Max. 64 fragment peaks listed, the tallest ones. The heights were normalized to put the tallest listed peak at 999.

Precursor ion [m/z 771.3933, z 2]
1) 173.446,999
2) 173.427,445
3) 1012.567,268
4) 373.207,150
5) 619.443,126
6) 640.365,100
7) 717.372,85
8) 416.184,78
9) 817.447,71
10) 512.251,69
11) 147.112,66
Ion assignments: 147.11 y1 | 373.21 y3 | 416.18 b4 | 640.37 internal PVVDTK | 717.37 y6 | 1012.57 y9
Call: ATNENPVVDTKPEK (prob. 0.90)
Error: -0.8 ppm; Backbone bonds with an ion: 5 of 13; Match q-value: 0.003; Protein match: DNA FtsK/SpoIIIE translocase (ftsK, Q18BI9); Position in protein: 291-304; Measured neutral mass: 1540.772 Da

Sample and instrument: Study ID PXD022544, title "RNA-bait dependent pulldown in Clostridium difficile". The sample originates from Clostridioides difficile 630. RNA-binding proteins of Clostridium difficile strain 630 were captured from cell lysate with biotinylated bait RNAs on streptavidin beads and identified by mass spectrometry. Conditions of this sample: strain: 630; material: cell lysate; extract: RNA-bait pull-down eluate (streptavidin beads). Digestion protease: trypsin. Fragment spectra were generated by HCD and measured on Orbitrap Fusion.